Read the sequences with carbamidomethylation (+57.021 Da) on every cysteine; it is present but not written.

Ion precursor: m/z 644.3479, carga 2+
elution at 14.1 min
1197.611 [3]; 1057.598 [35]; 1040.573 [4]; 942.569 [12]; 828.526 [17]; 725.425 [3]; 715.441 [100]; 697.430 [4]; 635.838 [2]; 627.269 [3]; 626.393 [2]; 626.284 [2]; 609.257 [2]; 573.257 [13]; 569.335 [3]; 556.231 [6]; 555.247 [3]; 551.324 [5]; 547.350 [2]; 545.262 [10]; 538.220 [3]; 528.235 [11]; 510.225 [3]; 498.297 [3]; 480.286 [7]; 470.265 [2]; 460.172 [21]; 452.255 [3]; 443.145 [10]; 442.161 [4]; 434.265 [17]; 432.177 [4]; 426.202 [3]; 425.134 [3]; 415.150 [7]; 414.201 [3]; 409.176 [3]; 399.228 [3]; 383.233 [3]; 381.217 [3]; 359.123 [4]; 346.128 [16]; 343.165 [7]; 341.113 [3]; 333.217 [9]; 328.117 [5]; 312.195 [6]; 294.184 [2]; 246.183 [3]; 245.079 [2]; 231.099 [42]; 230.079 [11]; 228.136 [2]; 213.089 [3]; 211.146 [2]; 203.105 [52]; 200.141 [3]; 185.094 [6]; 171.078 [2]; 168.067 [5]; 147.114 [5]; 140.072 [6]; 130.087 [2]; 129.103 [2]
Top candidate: TEDNIAPITSVK, probability 99%
PTMs: none | Elemental formula: C55H94N14O21 | Calculated monoisotopic mass: 1286.6718 Da | Mass error: +7.3 ppm | Intensity explained: 85% | Bonds covered: 9 of 11 | Protein: Inositol-3-phosphate synthase (INO1, P11986) | Location: 2-13 | Neutral mass: 1286.681 Da | Order not fixed by the main ion series: T1-E2, A6-P7
Explained peaks: y7 = 715.441, a2 = 203.105, b2 = 231.099, y10 = 1057.598, b4 = 460.172, y4 = 434.265, y8 = 828.526, b3 = 346.128, b5 = 573.257, y9 = 942.569, DN internal = 230.079, b4-NH3 = 443.145, a5 = 545.262, y3 = 333.217, DNI internal = 343.165, b5-NH3 = 556.231, PIT internal = 312.195, y1 = 147.114, b3-H2O = 328.117, b4-H2O = 442.161, a4 = 432.177, EDN internal = 359.123, y7-H2O = 697.430, y10-NH3 = 1040.573, PITS internal = 399.228, EDN-H2O internal = 341.113, b5-H2O = 555.247, b6-NH3 = 627.269, DNIA internal = 414.201, y2 = 246.183, PITSV internal = 498.297, APIT internal = 383.233, b2-H2O = 213.089, NI-CO internal = 200.141, y6-H2O = 626.393, PI internal = 211.146, ED internal = 245.079, PIT-H2O internal = 294.184, NI internal = 228.136, y5 = 547.350, y1-H2O = 129.103, y1-NH3 = 130.087, b6-H2O = 626.284, prec-NH3²⁺ = 635.838

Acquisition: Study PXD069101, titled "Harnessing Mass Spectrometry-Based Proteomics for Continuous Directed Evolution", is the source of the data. The sample was prepared from Saccharomyces cerevisiae. Digestion of the proteins employed trypsin. Fragmentation | HCD.